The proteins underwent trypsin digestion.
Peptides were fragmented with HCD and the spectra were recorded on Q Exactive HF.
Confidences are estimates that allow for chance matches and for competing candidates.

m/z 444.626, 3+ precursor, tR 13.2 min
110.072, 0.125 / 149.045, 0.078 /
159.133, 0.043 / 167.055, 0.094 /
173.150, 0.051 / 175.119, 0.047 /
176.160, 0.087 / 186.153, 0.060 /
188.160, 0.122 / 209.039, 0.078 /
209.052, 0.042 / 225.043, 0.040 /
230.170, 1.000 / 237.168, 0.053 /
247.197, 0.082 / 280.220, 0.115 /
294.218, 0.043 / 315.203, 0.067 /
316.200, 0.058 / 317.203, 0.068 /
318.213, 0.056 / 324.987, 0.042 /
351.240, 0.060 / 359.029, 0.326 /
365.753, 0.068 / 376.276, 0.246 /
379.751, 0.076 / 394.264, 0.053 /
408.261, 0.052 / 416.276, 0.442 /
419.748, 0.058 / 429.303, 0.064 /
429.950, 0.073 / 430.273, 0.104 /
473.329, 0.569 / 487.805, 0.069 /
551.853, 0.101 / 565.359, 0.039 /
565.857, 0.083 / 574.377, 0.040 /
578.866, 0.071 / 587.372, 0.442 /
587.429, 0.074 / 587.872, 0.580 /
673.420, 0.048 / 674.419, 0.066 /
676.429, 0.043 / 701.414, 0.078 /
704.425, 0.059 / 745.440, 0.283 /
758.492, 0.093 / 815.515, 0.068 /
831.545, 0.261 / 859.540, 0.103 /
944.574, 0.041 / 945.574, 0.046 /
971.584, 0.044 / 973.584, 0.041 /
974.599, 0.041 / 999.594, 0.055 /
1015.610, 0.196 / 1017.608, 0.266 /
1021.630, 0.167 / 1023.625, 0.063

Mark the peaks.
376.276 -> y(1), 473.329 -> y(2), 237.168 -> y(2)(2+), 574.377 -> y(3), 316.200 -> y(4)(2+), 745.440 -> y(6), 587.429 -> b(1), 294.218 -> b(1)(2+), 351.240 -> b(3)(2+), 758.492 -> b(4), 379.751 -> b(4)(2+), 859.540 -> b(5), 430.273 -> b(5)(2+), 831.545 -> a(5), 230.170 -> cleaved tag

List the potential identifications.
{"[+229.1629]-K[+229.1629]GGGTPK[+229.1629]": "99%"}